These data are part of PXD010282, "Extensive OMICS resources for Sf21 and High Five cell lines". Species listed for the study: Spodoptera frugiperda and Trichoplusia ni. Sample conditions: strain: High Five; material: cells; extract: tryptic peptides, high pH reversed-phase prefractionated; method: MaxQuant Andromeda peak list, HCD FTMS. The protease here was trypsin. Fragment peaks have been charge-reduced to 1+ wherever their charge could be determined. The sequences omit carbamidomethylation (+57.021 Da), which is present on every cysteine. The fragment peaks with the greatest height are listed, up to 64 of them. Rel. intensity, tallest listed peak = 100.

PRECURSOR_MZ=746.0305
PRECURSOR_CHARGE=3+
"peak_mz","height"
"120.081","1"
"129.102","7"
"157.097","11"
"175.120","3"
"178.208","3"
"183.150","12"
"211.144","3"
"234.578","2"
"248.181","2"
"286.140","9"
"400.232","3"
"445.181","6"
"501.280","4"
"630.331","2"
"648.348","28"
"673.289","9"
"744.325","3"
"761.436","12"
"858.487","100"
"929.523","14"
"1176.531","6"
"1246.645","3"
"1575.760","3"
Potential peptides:
- GVEFPMTDLDAMAPIFTPQR [99%]
Mods: none | Chemical formula: C100H154N24O30S2 | Theoretical neutral mass: 2235.0704 Da | Mass error: -0.3 ppm | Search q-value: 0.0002 | Measured neutral mass: 2235.070 Da | Order not fixed by the main ion series: G1-V2, F4-A11, P18-Q19
Marked peaks: [(175.120, "y1"), (400.232, "y3"), (501.280, "y4"), (648.348, "y5"), (761.436, "y6"), (858.487, "y7"), (929.523, "y8"), (157.097, "b2"), (286.140, "b3"), (1176.531, "b11"), (630.331, "y5-H2O"), (129.102, "a2"), (183.150, "int(PI-CO)"), (211.144, "int(PI)"), (673.289, "int(PMTDLD)"), (120.081, "imm. F")]